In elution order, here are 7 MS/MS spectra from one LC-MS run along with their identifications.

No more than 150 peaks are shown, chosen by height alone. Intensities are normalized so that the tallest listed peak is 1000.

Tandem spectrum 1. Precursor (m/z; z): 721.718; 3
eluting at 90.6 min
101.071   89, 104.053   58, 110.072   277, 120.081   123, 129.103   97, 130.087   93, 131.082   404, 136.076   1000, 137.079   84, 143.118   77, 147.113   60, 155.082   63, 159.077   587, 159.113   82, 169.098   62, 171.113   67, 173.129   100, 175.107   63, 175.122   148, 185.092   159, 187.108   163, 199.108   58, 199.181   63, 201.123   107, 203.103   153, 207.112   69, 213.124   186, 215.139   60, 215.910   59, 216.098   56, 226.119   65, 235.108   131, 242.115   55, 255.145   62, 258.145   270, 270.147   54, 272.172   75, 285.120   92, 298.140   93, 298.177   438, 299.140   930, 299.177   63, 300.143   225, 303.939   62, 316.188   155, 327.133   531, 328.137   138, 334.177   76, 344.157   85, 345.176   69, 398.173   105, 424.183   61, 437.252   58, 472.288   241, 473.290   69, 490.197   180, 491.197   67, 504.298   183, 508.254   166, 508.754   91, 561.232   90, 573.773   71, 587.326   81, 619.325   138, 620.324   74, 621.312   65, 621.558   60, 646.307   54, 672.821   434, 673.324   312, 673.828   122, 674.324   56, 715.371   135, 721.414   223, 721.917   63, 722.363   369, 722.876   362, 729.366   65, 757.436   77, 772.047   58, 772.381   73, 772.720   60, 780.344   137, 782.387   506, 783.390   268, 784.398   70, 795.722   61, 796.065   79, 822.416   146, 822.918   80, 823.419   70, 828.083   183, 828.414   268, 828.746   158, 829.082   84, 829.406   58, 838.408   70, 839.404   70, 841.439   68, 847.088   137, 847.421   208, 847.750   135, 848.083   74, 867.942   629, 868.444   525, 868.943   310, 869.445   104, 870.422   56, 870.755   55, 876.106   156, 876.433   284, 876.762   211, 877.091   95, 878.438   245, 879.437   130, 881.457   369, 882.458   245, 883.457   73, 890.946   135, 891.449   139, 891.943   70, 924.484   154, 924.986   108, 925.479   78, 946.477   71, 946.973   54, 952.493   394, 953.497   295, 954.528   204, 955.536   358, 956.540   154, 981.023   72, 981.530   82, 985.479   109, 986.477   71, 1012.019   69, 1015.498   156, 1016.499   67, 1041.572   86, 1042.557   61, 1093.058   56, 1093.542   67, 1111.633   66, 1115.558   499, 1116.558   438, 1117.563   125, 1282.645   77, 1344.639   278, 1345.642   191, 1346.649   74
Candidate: TTLLPC[Carbamidomethyl]QTHGVPTPLVSWR
Confidence: 90%
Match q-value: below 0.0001
Protein match: Hemicentin-2 (Hmcn2, A2AJ76)
Order not fixed by the main ion series: P5-H9, G10-V11, P12-T13, P14-W18
Peak identities:
101.071: imm(Q)
110.072: imm(H)
175.107: a2
175.122: y1
185.092: b2-H2O
203.103: b2
298.177: b3-H2O
299.177: b3-H2O isotope
316.188: b3
757.436: y6
867.942: y15++
868.444: y15++ isotope
868.943: y15++ 2nd isotope
869.445: y15++ 3rd isotope
924.484: y16++
924.986: y16++ isotope
955.536: y8
956.540: y8 isotope
981.023: y17++
981.530: y17++ isotope
1111.633: y10
Probable co-eluting peptide: YYYAVYDMVVR [z=2] - b2 327.133, b3 490.197, y4 504.298, b4 561.232, y5 619.325, y6 782.387, y7 881.457, y8 952.493, y9 1115.558

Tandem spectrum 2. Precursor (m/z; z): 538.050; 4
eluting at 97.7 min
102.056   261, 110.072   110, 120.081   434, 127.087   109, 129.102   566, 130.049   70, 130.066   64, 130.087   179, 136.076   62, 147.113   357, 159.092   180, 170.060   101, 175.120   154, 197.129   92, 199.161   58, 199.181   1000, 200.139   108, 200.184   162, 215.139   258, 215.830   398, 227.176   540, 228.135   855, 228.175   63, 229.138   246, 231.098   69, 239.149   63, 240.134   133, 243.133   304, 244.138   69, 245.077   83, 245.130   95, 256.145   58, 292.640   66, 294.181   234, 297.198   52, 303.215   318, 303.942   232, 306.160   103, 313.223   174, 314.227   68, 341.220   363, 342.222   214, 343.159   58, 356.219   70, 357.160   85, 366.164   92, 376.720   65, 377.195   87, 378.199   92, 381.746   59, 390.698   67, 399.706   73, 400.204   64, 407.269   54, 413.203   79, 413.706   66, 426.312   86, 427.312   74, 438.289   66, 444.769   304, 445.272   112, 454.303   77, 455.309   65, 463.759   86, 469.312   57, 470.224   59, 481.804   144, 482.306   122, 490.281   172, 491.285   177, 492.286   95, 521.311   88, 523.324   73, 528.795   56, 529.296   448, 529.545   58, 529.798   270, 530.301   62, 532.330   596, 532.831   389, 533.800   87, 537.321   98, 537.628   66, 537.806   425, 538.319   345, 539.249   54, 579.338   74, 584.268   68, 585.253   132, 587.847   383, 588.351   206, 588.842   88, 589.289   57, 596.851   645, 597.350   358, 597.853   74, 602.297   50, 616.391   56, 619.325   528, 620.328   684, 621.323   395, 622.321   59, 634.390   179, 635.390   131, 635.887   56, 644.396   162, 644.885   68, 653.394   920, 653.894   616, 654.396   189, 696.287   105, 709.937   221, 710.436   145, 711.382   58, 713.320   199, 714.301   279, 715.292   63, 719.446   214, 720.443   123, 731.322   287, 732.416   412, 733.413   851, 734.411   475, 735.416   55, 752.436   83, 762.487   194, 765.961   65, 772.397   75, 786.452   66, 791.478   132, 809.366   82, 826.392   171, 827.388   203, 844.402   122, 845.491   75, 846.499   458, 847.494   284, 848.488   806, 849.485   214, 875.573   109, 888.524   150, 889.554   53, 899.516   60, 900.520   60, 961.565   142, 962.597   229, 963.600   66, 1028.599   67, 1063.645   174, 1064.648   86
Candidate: QKTEDELLETSLKLNLFK
Confidence: 99%
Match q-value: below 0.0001
Protein match: Carboxylesterase 1D (Ces1d, Q8VCT4)
Order not fixed by the main ion series: Q1-E6
Peak identities:
102.056: imm(E)
120.081: imm(F)
129.102: y1-H2O
130.087: y1-NH3
147.113: y1
239.149: b2-H2O
240.134: b2-NH3
292.640: b5-H2O++
294.181: y2
341.220: int. LNL
356.219: int. ELL
357.160: b6-H2O++
366.164: b6++
381.746: y6++
407.269: y3
438.289: y7++
469.312: int. LKLN
470.224: b4-NH3
481.804: y8++
482.306: y8++ isotope
521.311: y4
523.324: y9-H2O++
532.330: y9++
532.831: y9++ isotope
533.800: precursor-NH3++++
584.268: b5-H2O
585.253: b5-NH3
587.847: y10-H2O++
588.351: y10-H2O++ isotope
596.851: y10++
597.350: y10++ isotope
597.853: y10++ 2nd isotope
634.390: y5
635.390: y5 isotope
644.396: y11-H2O++
644.885: y11-NH3++
653.394: y11++
653.894: y11++ isotope
654.396: y11++ 2nd isotope
709.937: y12++
710.436: y12++ isotope
713.320: b6-H2O
714.301: b6-NH3
731.322: b6
762.487: y6
826.392: b7-H2O
827.388: b7-NH3
844.402: b7
875.573: y7
962.597: y8
963.600: y8 isotope
1063.645: y9
1064.648: y9 isotope

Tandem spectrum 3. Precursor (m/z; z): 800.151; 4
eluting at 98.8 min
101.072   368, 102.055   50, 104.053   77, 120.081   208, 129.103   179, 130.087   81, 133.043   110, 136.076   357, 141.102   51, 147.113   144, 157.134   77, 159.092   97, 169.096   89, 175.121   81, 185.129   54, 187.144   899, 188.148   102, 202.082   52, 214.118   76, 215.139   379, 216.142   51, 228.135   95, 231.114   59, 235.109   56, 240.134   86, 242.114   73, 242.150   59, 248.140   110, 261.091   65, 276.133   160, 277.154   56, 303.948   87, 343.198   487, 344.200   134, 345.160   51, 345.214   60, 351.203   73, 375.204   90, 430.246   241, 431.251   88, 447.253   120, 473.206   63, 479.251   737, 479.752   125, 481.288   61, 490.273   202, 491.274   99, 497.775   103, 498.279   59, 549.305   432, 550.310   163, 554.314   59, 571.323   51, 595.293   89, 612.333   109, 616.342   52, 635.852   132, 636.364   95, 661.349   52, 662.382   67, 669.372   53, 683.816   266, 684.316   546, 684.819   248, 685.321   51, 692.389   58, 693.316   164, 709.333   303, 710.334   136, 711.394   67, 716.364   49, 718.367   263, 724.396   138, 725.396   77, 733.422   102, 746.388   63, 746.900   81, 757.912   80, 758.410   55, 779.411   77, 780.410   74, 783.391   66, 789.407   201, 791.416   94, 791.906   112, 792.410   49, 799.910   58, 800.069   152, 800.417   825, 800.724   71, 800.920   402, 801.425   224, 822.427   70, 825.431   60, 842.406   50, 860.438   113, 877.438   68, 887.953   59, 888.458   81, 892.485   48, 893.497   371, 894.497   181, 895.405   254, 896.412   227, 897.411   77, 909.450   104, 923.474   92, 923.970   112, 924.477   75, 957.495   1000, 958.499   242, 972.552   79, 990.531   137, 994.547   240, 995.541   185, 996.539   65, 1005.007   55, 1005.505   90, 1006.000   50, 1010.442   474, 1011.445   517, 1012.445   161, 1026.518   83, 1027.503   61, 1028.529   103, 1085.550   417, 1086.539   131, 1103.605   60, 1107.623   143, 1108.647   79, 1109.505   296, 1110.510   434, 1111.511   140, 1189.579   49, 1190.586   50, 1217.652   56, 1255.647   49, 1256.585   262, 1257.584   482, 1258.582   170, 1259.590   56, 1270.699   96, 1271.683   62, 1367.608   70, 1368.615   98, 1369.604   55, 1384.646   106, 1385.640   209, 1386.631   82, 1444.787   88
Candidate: GRGPIMVNSNYYAMEMLYITPTHIQAAR
Confidence: 99%
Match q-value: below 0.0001
Protein match: Carnitine O-palmitoyltransferase 1, liver isoform (Cpt1a, P97742)
Order not fixed by the main ion series: G1-I5, S9-N10, P21-A27
Peak identities:
101.072: imm(Q)
102.055: imm(E)
104.053: imm(M)
136.076: imm(Y)
175.121: y1
447.253: y8++
481.288: b5
497.775: y9++
498.279: y9++ isotope
554.314: y10++
595.293: b11++
612.333: b6
635.852: y11++
692.389: y12++
711.394: b7
757.912: y13++
758.410: y13++ isotope
779.411: y7-NH3
780.410: y7-NH3 isotope
822.427: y14++
825.431: b8
887.953: y15++
888.458: y15++ isotope
893.497: y8
894.497: y8 isotope
923.474: y16++
923.970: y16++ isotope
924.477: y16++ 2nd isotope
994.547: y9
1005.007: y17++
1005.505: y17++ isotope
1006.000: y17++ 2nd isotope
1026.518: b10
1086.539: y18++
1107.623: y10
1189.579: b11
1190.586: b11 isotope
1270.699: y11
Probable co-eluting peptide: EKSNFSLAILNVGAPAAGMNAAVR [z=3] - y6 661.349, y7 718.367, y8 789.407, y9 860.438, b8 877.438, y10 957.495, b9 990.531, y11 1028.529, y12 1085.550, b10 1103.605, b11 1217.652, b14 1444.787

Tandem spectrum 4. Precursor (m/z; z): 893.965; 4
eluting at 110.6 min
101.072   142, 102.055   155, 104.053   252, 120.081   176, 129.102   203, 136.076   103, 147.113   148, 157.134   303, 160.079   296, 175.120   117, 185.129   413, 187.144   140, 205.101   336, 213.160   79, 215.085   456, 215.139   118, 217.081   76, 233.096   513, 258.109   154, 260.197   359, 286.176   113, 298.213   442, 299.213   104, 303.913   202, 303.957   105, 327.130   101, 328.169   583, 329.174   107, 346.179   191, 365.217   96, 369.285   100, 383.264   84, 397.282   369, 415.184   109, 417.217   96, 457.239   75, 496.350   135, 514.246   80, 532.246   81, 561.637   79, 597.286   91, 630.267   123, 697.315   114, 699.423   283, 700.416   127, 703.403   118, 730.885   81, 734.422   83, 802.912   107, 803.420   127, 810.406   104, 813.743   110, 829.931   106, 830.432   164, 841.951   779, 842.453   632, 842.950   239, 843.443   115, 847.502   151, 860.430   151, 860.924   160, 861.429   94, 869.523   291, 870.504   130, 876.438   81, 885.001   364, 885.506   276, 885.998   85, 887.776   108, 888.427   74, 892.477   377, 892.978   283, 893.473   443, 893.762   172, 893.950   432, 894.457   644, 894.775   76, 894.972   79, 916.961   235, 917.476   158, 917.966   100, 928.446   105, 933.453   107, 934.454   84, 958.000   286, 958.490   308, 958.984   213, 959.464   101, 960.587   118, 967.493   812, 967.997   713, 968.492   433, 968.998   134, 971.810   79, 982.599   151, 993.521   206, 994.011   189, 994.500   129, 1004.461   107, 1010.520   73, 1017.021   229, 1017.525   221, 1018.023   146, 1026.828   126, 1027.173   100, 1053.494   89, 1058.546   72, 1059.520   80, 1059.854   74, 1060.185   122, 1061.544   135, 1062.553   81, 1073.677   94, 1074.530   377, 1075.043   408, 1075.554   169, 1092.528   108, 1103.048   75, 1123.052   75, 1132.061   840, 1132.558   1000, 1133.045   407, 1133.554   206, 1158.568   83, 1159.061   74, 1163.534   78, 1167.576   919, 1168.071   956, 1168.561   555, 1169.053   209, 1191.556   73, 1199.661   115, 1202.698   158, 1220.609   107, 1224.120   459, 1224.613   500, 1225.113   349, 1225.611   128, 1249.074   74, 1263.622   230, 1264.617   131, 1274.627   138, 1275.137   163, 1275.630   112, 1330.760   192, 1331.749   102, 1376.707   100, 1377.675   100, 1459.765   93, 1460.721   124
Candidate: AILVVFANKQDMEQAMTPSEMANALGLPALKDR
Confidence: 90%
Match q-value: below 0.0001
Protein match: ADP-ribosylation factor-like protein 1 (Arl1, P61211)
Order not fixed by the main ion series: A1-I2, F6-D11, M12-E13, M16-T17, S19-A24, G26-L27, P28-D32
Peak identities:
101.072: imm(Q)
102.055: imm(E)
104.053: imm(M)
120.081: imm(F)
157.134: a2
175.120: y1
185.129: b2
298.213: b3
299.213: b3 isotope
369.285: a4
397.282: b4
415.184: int. TPSE
496.350: b5
561.637: y16+++
699.423: y6
829.931: b15++
830.432: b15++ isotope
841.951: y16++
842.453: y16++ isotope
842.950: y16++ 2nd isotope
869.523: y8
958.000: y18++
982.599: y9
993.521: y19++
994.500: b18++
1059.520: y29+++
1059.854: y29+++ isotope
1060.185: y29+++ 2nd isotope
1092.528: y30+++
1199.661: b11
1459.765: b13

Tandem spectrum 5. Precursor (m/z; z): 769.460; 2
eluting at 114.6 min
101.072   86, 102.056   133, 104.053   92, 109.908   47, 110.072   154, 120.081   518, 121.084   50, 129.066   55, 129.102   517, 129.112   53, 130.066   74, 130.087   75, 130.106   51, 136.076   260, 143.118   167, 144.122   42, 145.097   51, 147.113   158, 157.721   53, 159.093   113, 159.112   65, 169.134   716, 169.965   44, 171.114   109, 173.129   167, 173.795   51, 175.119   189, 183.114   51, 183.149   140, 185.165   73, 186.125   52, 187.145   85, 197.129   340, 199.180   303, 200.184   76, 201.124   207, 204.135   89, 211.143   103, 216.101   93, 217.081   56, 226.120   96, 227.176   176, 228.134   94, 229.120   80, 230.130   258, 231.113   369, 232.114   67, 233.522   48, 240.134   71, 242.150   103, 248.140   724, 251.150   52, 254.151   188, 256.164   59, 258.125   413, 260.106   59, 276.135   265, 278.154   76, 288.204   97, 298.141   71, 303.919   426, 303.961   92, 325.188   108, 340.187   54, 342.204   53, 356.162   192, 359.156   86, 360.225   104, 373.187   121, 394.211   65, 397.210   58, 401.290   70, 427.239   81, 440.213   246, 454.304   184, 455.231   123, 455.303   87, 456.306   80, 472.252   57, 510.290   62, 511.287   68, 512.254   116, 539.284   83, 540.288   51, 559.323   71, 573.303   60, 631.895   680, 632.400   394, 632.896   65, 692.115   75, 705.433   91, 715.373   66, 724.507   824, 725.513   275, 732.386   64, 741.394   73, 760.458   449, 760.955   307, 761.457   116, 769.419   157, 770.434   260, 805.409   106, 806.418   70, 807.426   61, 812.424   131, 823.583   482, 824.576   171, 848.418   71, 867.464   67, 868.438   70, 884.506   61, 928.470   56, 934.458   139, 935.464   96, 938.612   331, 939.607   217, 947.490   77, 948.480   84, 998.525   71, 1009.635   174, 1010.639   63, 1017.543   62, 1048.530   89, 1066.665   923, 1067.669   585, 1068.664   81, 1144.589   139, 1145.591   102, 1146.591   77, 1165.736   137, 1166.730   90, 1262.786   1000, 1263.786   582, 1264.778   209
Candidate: QFPVGADVPLLILR
Confidence: 99%
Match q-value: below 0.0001
Protein match: Membrane-associated guanylate kinase, WW and PDZ domain-containing protein 3 (Magi3, Q9EQJ9)
Order not fixed by the main ion series: P9-L11
Peak identities:
101.072: a1
120.081: imm(F)
121.084: imm(F) isotope
129.066: int. GA
169.134: int. PV-CO
175.119: y1
183.149: int. PL-CO
197.129: int. PV
199.180: int. LL-CO
200.184: int. LL-CO isotope
211.143: int. PL
227.176: int. LL
228.134: int. VGA
248.140: a2
254.151: int. PVG
258.125: b2-H2O
276.135: b2
288.204: y2
325.188: int. PVGA
356.162: b3-NH3
373.187: b3
401.290: y3
440.213: int. PVGAD
455.231: b4-NH3
472.252: b4
512.254: b5-NH3
539.284: int. PVGADV
540.288: int. PVGADV isotope
631.895: y12++
632.400: y12++ isotope
632.896: y12++ 2nd isotope
705.433: y13++
724.507: y6
725.513: y6 isotope
760.458: precursor-H2O++
760.955: precursor-H2O++ isotope
761.457: precursor-H2O++ 2nd isotope
823.583: y7
938.612: y8
939.607: y8 isotope
1009.635: y9
1010.639: y9 isotope
1066.665: y10
1067.669: y10 isotope
1068.664: y10 2nd isotope
1165.736: y11
1166.730: y11 isotope
1262.786: y12
1263.786: y12 isotope
1264.778: y12 2nd isotope

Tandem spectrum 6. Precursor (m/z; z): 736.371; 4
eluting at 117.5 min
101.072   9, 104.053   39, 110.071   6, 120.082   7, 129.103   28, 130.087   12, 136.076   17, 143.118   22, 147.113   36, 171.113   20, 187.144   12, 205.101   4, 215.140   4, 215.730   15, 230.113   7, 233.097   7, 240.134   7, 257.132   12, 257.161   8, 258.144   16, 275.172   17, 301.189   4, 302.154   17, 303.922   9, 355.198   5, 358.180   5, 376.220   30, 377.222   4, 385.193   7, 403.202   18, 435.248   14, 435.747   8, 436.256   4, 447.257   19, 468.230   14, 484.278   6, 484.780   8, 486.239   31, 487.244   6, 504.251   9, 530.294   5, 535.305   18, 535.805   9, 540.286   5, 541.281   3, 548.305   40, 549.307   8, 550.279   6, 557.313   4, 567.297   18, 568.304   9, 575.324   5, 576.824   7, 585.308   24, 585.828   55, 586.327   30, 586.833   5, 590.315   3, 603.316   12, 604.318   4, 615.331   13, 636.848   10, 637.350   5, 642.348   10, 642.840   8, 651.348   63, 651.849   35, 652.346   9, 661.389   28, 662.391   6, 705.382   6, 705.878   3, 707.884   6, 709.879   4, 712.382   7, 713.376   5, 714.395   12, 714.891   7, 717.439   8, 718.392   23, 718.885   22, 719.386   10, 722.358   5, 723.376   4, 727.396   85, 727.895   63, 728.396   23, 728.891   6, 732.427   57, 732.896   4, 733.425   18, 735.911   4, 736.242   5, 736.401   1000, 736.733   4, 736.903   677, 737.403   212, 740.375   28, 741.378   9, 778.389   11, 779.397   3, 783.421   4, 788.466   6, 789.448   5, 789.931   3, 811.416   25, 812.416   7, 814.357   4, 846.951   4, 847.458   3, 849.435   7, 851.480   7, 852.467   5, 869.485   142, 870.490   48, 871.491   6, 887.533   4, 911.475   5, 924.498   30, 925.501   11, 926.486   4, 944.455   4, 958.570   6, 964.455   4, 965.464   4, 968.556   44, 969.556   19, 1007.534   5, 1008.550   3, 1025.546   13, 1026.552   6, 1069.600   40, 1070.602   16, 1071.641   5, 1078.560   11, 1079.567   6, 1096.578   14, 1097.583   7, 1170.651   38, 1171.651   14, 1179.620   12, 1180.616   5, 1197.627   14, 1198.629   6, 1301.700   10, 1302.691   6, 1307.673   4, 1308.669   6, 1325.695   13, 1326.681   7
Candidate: VRIDMYADGTQDLMMMIAVAPFKTPK
Confidence: 90%
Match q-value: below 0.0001
Protein match: Glutathione S-transferase A4 (Gsta4, P24472)
Order not fixed by the main ion series: V1-D4, G9-Q11, P21-P25
Peak identities:
101.072: imm(Q)
104.053: imm(M)
120.082: imm(F)
129.103: y1-H2O
130.087: y1-NH3
136.076: imm(Y)
147.113: y1
484.278: b4
615.331: b5
717.439: y6
722.358: y20+++
732.896: y13++
778.389: b6
779.397: b6 isotope
788.466: y7
789.448: y14++
846.951: y15++
847.458: y15++ isotope
849.435: b7
887.533: y8
958.570: y9
964.455: b8
965.464: b8 isotope
1071.641: y10

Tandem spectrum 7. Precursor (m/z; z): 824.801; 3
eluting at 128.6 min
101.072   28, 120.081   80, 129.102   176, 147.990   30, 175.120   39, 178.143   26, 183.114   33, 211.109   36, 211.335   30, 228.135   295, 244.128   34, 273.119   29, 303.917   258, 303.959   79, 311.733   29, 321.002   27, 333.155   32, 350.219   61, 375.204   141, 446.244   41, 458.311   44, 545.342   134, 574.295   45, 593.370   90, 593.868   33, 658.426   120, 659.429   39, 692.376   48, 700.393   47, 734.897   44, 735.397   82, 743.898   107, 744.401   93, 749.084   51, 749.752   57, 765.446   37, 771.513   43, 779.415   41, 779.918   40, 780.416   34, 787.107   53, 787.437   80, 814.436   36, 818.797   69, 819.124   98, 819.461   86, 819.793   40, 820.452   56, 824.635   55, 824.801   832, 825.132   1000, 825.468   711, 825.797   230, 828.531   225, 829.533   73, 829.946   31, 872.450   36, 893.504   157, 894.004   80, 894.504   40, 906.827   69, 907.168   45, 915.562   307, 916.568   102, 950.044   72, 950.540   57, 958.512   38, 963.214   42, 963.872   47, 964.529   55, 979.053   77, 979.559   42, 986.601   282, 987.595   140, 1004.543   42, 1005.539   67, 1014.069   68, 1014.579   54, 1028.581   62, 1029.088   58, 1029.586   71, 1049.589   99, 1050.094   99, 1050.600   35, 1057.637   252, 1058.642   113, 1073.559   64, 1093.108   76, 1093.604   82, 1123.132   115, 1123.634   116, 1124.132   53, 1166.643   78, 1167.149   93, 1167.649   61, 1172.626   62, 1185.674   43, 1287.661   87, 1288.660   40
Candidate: LNFAQLKEEVDKAASGLLSIGLR
Confidence: 99%
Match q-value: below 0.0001
Protein match: Medium-chain acyl-CoA ligase ACSF2, mitochondrial (Acsf2, Q8VCW8)
Order not fixed by the main ion series: K7-E9, I20-G21
Peak identities:
101.072: imm(Q)
120.081: imm(F)
175.120: y1
211.109: b2-NH3
228.135: b2
244.128: int. DK
333.155: int. NFA
375.204: b3
446.244: b4
458.311: y4
545.342: y5
574.295: b5
593.370: y12++
593.868: y12++ isotope
658.426: y6
659.429: y6 isotope
734.897: b13-H2O++
735.397: b13-NH3++
743.898: b13++
744.401: b13++ isotope
771.513: y7
779.415: b14++
779.918: b14++ isotope
780.416: b14++ 2nd isotope
787.107: y22+++
787.437: y22+++ isotope
814.436: b15-NH3++
818.797: precursor-H2O+++
820.452: y16-H2O++
824.801: precursor+++
825.132: precursor+++ isotope
825.468: precursor+++ 2nd isotope
825.797: precursor+++ 3rd isotope
828.531: y8
829.533: y8 isotope
893.504: y17++
894.004: y17++ isotope
894.504: y17++ 2nd isotope
915.562: y9
916.568: y9 isotope
950.044: y18++
950.540: y18++ isotope
964.529: b18++
986.601: y10
1014.069: y19++
1014.579: y19++ isotope
1049.589: y20++
1050.094: y20++ isotope
1050.600: y20++ 2nd isotope
1057.637: y11
1058.642: y11 isotope
1073.559: b9
1093.108: b21++
1093.604: b21++ isotope
1123.132: y21++
1123.634: y21++ isotope
1124.132: y21++ 2nd isotope
1172.626: b10
1287.661: b11
1288.660: b11 isotope

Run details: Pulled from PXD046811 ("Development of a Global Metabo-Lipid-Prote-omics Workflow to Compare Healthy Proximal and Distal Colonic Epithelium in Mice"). The sample was sourced from Mus musculus. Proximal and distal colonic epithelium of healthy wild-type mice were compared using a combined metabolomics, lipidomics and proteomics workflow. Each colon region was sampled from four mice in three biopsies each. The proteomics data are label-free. Sample details: genotype: wild type; health: healthy. enzyme=trypsin. Setup: Q Exactive HF-X, HCD.